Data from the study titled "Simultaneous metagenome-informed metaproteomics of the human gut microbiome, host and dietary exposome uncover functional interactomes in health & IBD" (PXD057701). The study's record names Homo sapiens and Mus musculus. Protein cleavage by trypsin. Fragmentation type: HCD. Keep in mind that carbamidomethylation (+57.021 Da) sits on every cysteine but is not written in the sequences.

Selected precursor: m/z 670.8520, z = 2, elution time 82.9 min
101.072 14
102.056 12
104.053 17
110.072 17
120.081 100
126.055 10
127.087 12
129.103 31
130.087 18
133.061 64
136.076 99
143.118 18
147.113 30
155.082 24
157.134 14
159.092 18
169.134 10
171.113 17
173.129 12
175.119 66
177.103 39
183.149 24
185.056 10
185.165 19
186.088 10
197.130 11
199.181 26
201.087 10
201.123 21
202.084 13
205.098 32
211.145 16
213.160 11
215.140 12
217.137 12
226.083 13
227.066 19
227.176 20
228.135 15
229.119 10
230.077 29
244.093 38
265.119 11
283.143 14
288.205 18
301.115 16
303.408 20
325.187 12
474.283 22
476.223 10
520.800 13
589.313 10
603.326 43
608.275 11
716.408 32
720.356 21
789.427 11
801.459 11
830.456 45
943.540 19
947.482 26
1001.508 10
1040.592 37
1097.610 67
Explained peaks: 175.119 is y1+ | 288.205 is y2+ | 474.283 is y3+ | 603.326 is y4+ | 716.408 is y5+ | 830.456 is y6+ | 943.540 is y7+ | 1040.592 is y8+ | 520.800 is y8++ | 1097.610 is y9+ | 244.093 is b2+ | 301.115 is b3+ | 226.083 is b2-H2O+ | 227.066 is b2-NH3+ | 608.275 is b6-NH3+ | 283.143 is internal QGP | 325.187 is internal PLN | 101.072 is immonium Q | 102.056 is immonium E | 159.092 is immonium W
Likeliest peptide: DQGPLNIEWLR
Estimated confidence: 0.99
Calculated mass: 1339.6884 Da | Precursor error: +0.7 ppm | Share of listed intensity explained: 36% | Cleavages seen: 9 of 10 | Protein match: CAR-like soluble protein (Gm1123, Q1RME4) | Residues: 174-184 | Neutral mass: 1339.689 Da